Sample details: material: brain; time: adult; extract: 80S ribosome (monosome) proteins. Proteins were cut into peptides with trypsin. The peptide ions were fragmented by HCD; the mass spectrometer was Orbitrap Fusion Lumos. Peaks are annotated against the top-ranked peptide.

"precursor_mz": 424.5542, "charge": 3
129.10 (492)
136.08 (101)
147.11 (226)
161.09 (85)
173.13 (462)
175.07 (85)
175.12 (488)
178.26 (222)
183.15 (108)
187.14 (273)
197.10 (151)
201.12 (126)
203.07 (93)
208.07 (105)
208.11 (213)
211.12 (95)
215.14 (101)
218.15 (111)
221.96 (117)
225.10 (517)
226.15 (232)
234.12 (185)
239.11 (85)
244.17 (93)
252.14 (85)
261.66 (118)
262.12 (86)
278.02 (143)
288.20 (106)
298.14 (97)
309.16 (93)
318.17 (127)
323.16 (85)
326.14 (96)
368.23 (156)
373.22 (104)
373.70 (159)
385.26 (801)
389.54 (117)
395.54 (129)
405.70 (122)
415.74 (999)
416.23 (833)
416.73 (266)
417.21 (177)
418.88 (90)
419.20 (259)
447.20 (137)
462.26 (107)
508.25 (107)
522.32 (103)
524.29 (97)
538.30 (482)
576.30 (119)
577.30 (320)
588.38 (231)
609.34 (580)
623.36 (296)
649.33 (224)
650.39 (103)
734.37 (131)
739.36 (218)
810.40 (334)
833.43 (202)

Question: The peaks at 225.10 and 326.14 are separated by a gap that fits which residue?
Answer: The gap is 101.04, which matches threonine (T), residue mass 101.05.

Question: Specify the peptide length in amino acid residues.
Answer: Peptide length = 11 residues.

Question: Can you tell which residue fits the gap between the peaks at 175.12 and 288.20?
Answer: The spacing comes out at 113.08. That corresponds to leucine or isoleucine (L/I), residue mass 113.08.

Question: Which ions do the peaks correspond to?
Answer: 175.12 -> y1 +R | 288.20 -> y2 +L | 538.30 -> y4 +SY | 609.34 -> y5 +A | 373.70 -> y6^2+ +H | 833.43 -> y7 +S | 417.21 -> y7^2+ | 524.29 -> y9^2+ +TL | 395.54 -> y10^3+ +H | 225.10 -> b2 +SH | 326.14 -> b3 +T | 508.25 -> b5-18 | 323.16 -> b6-18^2+ | 197.10 -> a2 | 418.88 -> p-17^3+ | 136.08 -> imm Y

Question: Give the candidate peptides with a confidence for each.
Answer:
  SHTLSHASYLR (almost certain)